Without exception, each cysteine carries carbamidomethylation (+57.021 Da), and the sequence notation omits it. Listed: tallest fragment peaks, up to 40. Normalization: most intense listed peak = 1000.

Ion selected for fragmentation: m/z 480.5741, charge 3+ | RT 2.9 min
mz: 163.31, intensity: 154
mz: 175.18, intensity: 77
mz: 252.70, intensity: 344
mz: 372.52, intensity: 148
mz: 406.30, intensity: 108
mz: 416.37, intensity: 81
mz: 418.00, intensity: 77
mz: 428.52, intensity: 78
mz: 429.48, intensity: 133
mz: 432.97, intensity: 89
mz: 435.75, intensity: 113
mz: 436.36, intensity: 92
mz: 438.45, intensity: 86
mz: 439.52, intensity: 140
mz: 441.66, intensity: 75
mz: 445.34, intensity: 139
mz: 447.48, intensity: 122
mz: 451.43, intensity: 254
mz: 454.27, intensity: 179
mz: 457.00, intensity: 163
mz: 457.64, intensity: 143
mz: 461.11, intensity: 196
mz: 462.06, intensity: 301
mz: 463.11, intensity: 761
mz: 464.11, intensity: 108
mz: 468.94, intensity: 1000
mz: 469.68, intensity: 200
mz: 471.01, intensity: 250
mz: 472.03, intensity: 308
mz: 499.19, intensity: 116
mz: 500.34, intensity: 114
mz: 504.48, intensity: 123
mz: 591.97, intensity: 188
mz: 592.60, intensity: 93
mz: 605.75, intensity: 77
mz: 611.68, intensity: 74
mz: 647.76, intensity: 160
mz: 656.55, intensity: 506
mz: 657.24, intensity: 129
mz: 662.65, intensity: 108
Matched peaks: 175.18 (y1), 504.48 (y5), 252.70 (y5²⁺), 454.27 (y10²⁺), 591.97 (y13²⁺), 656.55 (y14²⁺), 468.94 (b10²⁺)
Assignment: KETSSGSTGTSGGKR
ID confidence: 98%
Mods: none | Molecular formula: C55H98N20O25 | Error: -0.5 ppm | Share of listed intensity explained: 32% | Cleavages seen: 5 of 14 | Measured neutral mass: 1438.700 Da | Residues the ladder does not order: T3-S5, G6-T10, S11-K14

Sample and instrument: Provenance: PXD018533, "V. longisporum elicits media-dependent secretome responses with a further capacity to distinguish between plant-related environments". The sample is from Verticillium longisporum. Digestion protease: trypsin. Instrument and fragmentation method: LTQ Orbitrap Velos, CID. Expect fragment mass errors of up to 0.5 m/z.